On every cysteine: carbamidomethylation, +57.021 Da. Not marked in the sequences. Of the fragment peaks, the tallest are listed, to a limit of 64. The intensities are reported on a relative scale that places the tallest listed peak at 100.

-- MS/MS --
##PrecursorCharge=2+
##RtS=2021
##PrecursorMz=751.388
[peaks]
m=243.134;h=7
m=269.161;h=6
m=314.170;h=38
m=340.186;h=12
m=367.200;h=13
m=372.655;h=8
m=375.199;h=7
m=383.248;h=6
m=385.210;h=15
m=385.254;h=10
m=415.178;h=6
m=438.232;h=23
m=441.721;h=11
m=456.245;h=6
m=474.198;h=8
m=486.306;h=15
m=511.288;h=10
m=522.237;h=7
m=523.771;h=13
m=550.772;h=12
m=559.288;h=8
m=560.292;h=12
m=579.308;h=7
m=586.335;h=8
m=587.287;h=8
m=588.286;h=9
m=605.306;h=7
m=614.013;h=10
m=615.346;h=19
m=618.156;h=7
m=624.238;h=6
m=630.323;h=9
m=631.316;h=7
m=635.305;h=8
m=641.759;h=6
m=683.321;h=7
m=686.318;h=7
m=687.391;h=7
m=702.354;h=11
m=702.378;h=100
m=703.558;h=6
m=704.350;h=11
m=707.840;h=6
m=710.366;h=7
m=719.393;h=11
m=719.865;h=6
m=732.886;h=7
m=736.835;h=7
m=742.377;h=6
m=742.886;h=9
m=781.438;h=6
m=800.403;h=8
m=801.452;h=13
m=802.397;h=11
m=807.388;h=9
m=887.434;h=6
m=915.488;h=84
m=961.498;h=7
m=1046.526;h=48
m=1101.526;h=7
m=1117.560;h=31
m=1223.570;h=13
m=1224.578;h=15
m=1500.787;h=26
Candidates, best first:
- ELAAAMNVSETPIR | 99%
Mods: none; Formula: C63H108N18O22S; Bond coverage: 10 of 13; Protein match: Transcriptional regulator, GntR family (BruAb2_1014, F8WJU3); Precursor neutral mass: 1500.761 Da; Stretches of unproven order: E1-L2, P12-R14
Assignments: 385.254 (y3), 486.306 (y4), 615.346 (y5), 702.378 (y6), 801.452 (y7), 915.488 (y8), 1046.526 (y9), 523.771 (y9^2+), 1117.560 (y10), 559.288 (y10^2+), 630.323 (y12^2+), 243.134 (b2), 314.170 (b3), 385.210 (b4), 456.245 (b5), 587.287 (b6), 800.403 (b8), 887.434 (b9), 550.772 (y10-NH3^2+), 367.200 (b4-H2O), 438.232 (b5-H2O), 683.321 (b7-H2O), 742.377 (prec-H2O^2+), 742.886 (prec-NH3^2+)

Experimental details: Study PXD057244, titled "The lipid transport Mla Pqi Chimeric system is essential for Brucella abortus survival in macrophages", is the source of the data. Derived from Brucella abortus. Recorded for this sample: material: cell lysate; extract: Strep-tag affinity pull-down of MpcA (MagStrep XT beads). Protease: trypsin. Acquisition instrument: timsTOF Pro.